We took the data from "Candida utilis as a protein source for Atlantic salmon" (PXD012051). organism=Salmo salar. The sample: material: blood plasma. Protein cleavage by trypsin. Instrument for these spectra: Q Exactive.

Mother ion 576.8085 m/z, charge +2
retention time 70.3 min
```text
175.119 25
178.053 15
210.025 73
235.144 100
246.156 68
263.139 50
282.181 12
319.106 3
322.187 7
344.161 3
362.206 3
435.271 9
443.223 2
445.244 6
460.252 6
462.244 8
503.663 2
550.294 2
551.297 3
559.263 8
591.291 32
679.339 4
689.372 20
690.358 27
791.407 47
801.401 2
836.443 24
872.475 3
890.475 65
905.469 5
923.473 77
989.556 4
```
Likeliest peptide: YVVTVMVDAR (0.99)
PTMs: none; Formula: C51H85N13O15S; Calculated mass: 1151.6009 Da; Mass error: +1.4 ppm; Intensity explained: 60%; Cleavages seen: 7 of 9; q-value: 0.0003; Species: Salmo salar; Residues the ladder does not order: Y1-V2, V7-D8
Identified fragments: 175.119 y(1); 235.144 a(2); 246.156 y(2); 263.139 b(2); 362.206 b(3); 443.223 y(4)-NH3; 445.244 b(4)-H2O; 460.252 y(4); 591.291 y(5); 690.358 y(6); 791.407 y(7); 890.475 y(8)
Likely co-fragmented peptide: AC[Carbamidomethyl]SFINTWR, charge 2, m/z 577.77; its peaks: 319.106 b(3); 462.244 y(3); 689.372 y(5); 836.443 y(6); 923.473 y(7)